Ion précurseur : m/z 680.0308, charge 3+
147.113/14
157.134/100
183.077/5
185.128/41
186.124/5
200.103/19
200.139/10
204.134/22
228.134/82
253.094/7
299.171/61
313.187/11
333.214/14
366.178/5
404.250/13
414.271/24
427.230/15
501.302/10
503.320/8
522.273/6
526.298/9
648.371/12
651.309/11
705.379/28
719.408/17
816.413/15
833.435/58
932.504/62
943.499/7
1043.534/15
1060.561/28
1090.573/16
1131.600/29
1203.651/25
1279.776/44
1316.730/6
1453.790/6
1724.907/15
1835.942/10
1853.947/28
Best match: AIEGVDHIIFSHAFSPIGK
Match confidence: very strong
Chemical formula: C95H144N24O26
Backbone bonds with an ion: 13 of 18
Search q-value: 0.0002
Protein: Luciferase-like monooxygenase family protein (NVIE_023720, A0A060HU45)
Location: 281-299
Species: Nitrososphaera viennensis
Residues whose order the peaks leave open: A1-I2, G4-D6, S11-H12, P16-I17
Fragment matches:
147.113/14 <y(1)>
157.134/100 <a(2)>
183.077/5 <none>
185.128/41 <b(2)>
186.124/5 <y(2)-H2O>
200.103/19 <none>
200.139/10 <none>
204.134/22 <y(2)>
228.134/82 <none>
253.094/7 <none>
299.171/61 <none>
313.187/11 <none>
333.214/14 <none>
366.178/5 <int. DHI>
404.250/13 <none>
414.271/24 <y(4)>
427.230/15 <none>
501.302/10 <y(5)>
503.320/8 <none>
522.273/6 <none>
526.298/9 <none>
648.371/12 <y(6)>
651.309/11 <none>
705.379/28 <none>
719.408/17 <y(7)>
816.413/15 <none>
833.435/58 <none>
932.504/62 <none>
943.499/7 <y(9)>
1043.534/15 <none>
1060.561/28 <none>
1090.573/16 <y(10)>
1131.600/29 <none>
1203.651/25 <y(11)>
1279.776/44 <none>
1316.730/6 <y(12)>
1453.790/6 <y(13)>
1724.907/15 <y(16)>
1835.942/10 <y(17)-H2O>
1853.947/28 <y(17)>

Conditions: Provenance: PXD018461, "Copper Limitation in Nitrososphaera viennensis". Species: Nitrososphaera viennensis EN76. Biomass filtered, bead-beating lysis, TRIzol protein extraction, methanol/acetone wash, in-solution Lys-C/trypsin digestion, desalting; 0.5 µg peptides on EASY-Spray C18, label-free DDA HCD on Q Exactive Plus. Sample details: strain: EN76; material: cells; treatment: copper limitation (TETA chelator); time: 13 days; extract: TRIzol protein extract. Enzymatic digestion was performed using trypsin. Acquisition instrument: Q Exactive Plus. The peak lists were processed by MaxQuant, which moves fragments of known charge to their 1+ m/z.